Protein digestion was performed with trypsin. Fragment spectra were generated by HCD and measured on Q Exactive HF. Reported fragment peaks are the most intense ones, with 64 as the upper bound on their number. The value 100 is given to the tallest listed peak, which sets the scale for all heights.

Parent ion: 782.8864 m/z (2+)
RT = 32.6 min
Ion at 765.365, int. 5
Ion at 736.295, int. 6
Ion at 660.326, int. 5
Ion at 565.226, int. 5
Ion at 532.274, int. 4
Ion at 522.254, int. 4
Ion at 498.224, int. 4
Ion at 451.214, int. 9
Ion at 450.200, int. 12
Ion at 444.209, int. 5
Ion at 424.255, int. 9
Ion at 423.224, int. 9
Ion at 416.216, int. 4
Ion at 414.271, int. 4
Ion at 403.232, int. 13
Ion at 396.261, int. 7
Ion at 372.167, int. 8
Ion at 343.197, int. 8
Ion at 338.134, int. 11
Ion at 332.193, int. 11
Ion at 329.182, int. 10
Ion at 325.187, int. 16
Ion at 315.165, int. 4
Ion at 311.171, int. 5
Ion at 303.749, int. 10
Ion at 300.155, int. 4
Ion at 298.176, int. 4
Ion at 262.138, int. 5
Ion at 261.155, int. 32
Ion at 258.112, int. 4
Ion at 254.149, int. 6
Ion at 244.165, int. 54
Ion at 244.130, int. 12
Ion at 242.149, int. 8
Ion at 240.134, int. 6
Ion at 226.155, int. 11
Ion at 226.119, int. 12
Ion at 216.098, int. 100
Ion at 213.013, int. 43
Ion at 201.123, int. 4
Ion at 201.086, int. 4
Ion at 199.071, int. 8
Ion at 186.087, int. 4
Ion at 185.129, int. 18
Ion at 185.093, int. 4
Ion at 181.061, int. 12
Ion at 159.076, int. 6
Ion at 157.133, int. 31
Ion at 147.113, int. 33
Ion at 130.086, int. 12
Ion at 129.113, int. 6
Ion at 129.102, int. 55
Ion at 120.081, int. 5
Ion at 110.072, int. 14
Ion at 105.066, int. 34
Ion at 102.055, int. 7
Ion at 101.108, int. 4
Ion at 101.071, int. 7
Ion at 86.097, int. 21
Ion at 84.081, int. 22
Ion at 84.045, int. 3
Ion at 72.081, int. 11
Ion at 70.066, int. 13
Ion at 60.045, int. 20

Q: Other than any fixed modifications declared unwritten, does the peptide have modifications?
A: None to report.

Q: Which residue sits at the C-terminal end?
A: Lysine [K].

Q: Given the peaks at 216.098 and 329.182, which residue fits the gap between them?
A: Observed 113.084, residue mass 113.084, matched to leucine or isoleucine (L/I).

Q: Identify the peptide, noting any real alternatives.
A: SQLDAFKDQEAANK
Probability correct: 99%

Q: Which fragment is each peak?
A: 60.045 (a(1)+); 84.045 (immonium E-H2O); 84.081 (immonium K-NH3); 86.097 (immonium L/I); 101.071 (immonium Q); 101.108 (immonium K); 102.055 (immonium E); 120.081 (immonium F); 129.102 (y(1)-H2O+); 130.086 (y(1)-NH3+); 147.113 (y(1)+); 199.071 (b(2)-NH3+); 216.098 (b(2)+); 244.130 (y(2)-NH3+); 261.155 (y(2)+); 300.155 (LDA internal); 311.171 (b(3)-H2O+); 315.165 (y(3)-NH3+); 329.182 (b(3)+); 332.193 (y(3)+); 403.232 (y(4)+); 416.216 (a(4)+); 444.209 (b(4)+); 498.224 (b(5)-NH3+); 532.274 (y(5)+); 660.326 (y(6)+)

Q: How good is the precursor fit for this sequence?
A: Computed m/z 782.8837, giving +3.4 ppm error.

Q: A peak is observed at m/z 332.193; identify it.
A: m/z 332.193 is due to y(3)+, that is, the last 3 residues (ANK), charge 1+.

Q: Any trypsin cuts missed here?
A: Total missed: 1 (after K7).

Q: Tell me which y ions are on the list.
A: y1, y2, y3, y4, y5 and y6.